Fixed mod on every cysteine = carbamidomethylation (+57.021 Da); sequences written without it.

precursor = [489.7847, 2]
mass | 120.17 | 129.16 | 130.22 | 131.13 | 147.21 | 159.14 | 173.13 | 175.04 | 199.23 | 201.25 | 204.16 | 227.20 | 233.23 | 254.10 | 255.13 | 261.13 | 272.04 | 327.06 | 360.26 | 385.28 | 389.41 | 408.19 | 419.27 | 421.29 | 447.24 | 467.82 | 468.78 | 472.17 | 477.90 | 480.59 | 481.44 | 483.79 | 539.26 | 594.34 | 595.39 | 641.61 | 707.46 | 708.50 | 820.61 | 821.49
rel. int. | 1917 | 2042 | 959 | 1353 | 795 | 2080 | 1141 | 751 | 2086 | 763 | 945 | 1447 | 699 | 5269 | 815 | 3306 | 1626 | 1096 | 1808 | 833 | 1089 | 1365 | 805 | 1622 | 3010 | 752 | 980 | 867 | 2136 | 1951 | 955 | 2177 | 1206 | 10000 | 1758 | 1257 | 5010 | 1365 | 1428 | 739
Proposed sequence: ASLLFSVGGK
Confidence: 99%
Bond coverage: 8 of 9
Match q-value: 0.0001
Marked peaks: immonium F = 120.17, y1-H2O = 129.16, a2 = 131.13, y1 = 147.21, b2 = 159.14, y2 = 204.16, b3-H2O = 254.10, y3 = 261.13, b3 = 272.04, y4 = 360.26, b4 = 385.28, y5 = 447.24, y6 = 594.34, y6 M+1 = 595.39, y7 = 707.46, y7 M+1 = 708.50, y8 = 820.61, y8 M+1 = 821.49

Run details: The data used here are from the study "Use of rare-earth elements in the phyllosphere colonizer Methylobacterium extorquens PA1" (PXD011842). Sample species: Methylorubrum extorquens PA1. Experimental condition: strain: PA1; material: bacterial cells; setting: in planta (Arabidopsis thaliana phyllosphere). Digest: trypsin. The measurements used Orbitrap Fusion as the mass spectrometer and HCD for fragmentation. MS2 resolution: low (0.5 m/z tolerance).